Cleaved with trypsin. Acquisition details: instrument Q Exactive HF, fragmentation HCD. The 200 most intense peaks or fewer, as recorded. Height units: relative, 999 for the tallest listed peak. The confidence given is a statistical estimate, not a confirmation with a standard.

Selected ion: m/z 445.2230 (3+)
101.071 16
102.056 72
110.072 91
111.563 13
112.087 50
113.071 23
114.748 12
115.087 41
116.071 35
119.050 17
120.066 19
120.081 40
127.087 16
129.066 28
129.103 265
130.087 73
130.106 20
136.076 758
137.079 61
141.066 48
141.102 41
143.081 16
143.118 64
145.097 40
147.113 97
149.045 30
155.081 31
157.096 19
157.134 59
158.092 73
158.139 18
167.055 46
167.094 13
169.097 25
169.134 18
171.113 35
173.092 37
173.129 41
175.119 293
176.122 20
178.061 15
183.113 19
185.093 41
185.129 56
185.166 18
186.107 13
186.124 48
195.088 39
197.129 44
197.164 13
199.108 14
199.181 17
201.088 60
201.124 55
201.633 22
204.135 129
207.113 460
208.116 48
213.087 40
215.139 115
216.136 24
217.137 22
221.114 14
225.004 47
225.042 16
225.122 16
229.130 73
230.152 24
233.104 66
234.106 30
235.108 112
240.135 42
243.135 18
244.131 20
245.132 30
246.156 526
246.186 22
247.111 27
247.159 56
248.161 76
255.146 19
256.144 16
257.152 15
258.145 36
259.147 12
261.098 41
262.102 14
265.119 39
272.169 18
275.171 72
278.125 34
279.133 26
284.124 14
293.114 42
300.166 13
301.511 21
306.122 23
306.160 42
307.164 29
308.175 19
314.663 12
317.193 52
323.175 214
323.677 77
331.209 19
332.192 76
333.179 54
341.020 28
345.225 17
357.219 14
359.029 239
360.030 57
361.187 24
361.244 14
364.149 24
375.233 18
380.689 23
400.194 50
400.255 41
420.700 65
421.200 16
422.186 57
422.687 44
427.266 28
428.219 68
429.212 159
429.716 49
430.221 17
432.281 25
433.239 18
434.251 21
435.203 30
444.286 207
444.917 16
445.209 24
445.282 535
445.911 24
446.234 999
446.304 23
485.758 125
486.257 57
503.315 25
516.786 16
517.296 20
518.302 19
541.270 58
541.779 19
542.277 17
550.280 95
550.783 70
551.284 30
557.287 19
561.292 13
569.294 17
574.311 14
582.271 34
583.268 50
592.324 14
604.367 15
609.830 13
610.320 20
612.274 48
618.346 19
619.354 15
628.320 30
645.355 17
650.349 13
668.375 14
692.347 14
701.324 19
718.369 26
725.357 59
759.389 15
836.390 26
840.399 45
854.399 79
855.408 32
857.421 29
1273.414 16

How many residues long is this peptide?
12 amino acid residues.

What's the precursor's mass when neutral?
1332.647 Da, where the mass equals 3 times (m/z − 1.00728).

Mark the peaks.
int AG-CO = 101.071, imm E = 102.056, imm R-NH3 = 112.087, int AG = 129.066, imm Y = 136.076, imm Y isotope = 137.079, y1-NH3 = 158.092, y1 = 175.119, y1 isotope = 176.122, int PD-CO = 185.093, a2 = 207.113, a2 isotope = 208.116, int PD = 213.087, int EL-CO = 215.139, int EL-H2O = 225.122, y2-NH3 = 229.130, b2 = 235.108, int EL = 243.135, y2 = 246.156, y2 isotope = 247.159, int YE-CO = 265.119, int PDA = 284.124, int YE = 293.114, y6-NH3 2+ = 314.663, y6 2+ = 323.175, y6 2+ isotope = 323.677, y3 = 361.187, b3 = 364.149, y7 2+ = 380.689, int DAGR = 400.194, y8-NH3 2+ = 420.700, y8-NH3 2+ isotope = 421.200, y8 2+ = 429.212, y8 2+ isotope = 429.716, y8 2+ 2nd isotope = 430.221, y9 2+ = 485.758, y9 2+ isotope = 486.257, y10-H2O 2+ = 541.270, y10 2+ = 550.280, y10 2+ isotope = 550.783, y10 2+ 2nd isotope = 551.284, y5 = 574.311, int PDAGRD = 612.274, y6-NH3 = 628.320, y8-NH3 = 840.399, y8 = 857.421

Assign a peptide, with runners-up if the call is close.
AYELPDAGRDAR
Match confidence: 0.99
Could also be: none

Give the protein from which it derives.
DNA gyrase subunit A (gyrA, A0ABY6I8N7), residues 588 to 599.

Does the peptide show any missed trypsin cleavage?
1 missed: after R9.

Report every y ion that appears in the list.
y1, y2, y3, y5, y6, y7, y8, y9 and y10.

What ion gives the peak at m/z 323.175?
For m/z 323.175, the assignment is y6 2+: the last 6 residues (AGRDAR), charge 2+.